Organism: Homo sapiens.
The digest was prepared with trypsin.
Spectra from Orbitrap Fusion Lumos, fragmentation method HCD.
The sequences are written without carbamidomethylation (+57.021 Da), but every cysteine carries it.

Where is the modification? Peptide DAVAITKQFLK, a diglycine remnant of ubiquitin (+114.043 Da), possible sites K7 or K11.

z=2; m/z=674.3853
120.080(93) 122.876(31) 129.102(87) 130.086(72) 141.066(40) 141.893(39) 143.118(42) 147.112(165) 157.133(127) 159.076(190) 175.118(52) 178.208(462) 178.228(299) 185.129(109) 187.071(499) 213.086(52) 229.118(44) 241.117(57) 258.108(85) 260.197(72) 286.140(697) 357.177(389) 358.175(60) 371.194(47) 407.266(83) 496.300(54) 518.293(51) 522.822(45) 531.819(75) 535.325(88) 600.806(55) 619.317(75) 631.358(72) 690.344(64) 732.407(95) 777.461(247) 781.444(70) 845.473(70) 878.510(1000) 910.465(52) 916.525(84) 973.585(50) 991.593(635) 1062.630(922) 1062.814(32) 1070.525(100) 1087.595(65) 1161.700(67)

The modification is on K7: DAVAITK(gg)QFLK. When tested against y1 at 147.112, y3 at 407.266 and y4 at 535.325, the placement at K7 holds and the placement at K11 does not.

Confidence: almost certain
Explained peaks: {"120.080": "immonium F", "129.102": "y1-H2O", "130.086": "y1-NH3", "147.112": "y1", "157.133": "AI-CO internal", "159.076": "a2", "185.129": "AI internal", "187.071": "b2", "260.197": "y2", "286.140": "b3", "357.177": "b4", "407.266": "y3", "496.300": "y7++", "518.293": "y4-NH3", "531.819": "y8++", "535.325": "y4", "619.317": "TK(gg)QF internal", "631.358": "K(gg)QFL internal", "777.461": "y5", "878.510": "y6", "973.585": "y7-H2O", "991.593": "y7", "1062.630": "y8", "1161.700": "y9"}